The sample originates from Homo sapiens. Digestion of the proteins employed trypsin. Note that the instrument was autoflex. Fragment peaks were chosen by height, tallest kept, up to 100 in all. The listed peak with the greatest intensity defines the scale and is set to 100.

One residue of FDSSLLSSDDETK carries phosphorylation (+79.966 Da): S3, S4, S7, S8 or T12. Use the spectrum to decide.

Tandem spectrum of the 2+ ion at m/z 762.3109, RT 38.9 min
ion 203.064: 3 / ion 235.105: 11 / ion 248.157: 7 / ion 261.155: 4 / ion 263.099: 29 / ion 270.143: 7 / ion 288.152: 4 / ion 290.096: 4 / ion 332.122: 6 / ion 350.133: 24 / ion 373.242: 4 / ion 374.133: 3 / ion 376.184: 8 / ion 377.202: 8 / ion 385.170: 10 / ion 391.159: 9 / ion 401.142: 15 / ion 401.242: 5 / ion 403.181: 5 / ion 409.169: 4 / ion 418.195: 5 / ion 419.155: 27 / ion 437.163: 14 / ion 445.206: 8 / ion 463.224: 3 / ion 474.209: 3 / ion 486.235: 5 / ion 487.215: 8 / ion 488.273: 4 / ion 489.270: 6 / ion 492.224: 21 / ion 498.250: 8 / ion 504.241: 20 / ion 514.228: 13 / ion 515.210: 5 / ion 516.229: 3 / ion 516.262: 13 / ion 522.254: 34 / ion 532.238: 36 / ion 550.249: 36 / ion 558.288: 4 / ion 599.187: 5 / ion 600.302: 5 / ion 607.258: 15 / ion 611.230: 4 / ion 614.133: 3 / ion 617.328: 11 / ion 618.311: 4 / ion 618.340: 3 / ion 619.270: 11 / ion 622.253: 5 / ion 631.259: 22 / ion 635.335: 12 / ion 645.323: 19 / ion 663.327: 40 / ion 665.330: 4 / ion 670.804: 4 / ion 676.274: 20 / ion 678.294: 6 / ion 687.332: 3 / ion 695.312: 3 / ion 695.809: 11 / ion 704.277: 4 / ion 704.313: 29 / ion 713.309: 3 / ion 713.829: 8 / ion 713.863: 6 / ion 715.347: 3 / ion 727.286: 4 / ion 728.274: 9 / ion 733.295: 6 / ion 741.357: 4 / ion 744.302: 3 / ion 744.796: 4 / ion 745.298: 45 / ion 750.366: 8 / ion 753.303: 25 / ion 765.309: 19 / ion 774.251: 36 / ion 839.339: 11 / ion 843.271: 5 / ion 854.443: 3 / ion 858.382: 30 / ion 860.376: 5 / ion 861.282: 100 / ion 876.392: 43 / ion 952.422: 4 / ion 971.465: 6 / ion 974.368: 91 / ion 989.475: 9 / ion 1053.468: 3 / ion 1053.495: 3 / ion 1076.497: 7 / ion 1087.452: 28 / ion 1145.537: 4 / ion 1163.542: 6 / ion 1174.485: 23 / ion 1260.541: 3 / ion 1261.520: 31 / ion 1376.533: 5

The modification is assigned to S8: FDSSLLSS(ph)DDETK. The observation of b7 at 750.366 and y6 at 774.251 is consistent with S8 and inconsistent with S7. Looking at b6 at 663.327, y7 at 861.282 and y8 at 974.368, the match is with S8, not with S4. Ion evidence (y3 at 377.202, y4 at 492.224 and y5 at 607.258) fits S8, not T12.

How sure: near certain, 99%
Annotated peaks: 248.16 [y2]; 377.20 [y3]; 492.22 [y4]; 607.26 [y5]; 774.25 [y6]; 861.28 [y7]; 974.37 [y8]; 1087.45 [y9]; 1174.49 [y10]; 1261.52 [y11]; 631.26 [y11++]; 1376.53 [y12]; 263.10 [b2]; 350.13 [b3]; 437.16 [b4]; 550.25 [b5]; 663.33 [b6]; 750.37 [b7]; 474.21 [y4-H2O]; 676.27 [y6-H3PO4]; 843.27 [y7-H2O]; 876.39 [y8-H3PO4]; 989.48 [y9-H3PO4]; 1076.50 [y10-H3PO4]; 1163.54 [y11-H3PO4]; 622.25 [y11-H2O++]; 332.12 [b3-H2O]; 419.16 [b4-H2O]; 532.24 [b5-H2O]; 645.32 [b6-H2O]; 235.11 [a2]; 409.17 [a4]; 522.25 [a5]; 635.34 [a6]; 713.31 [precursor-H3PO4++]; 753.30 [precursor-H2O++]; 203.06 [internal DS]; 270.14 [internal SSL-H2O]; 288.15 [internal SSL]; 290.10 [internal DSS]; 403.18 [internal DSSL]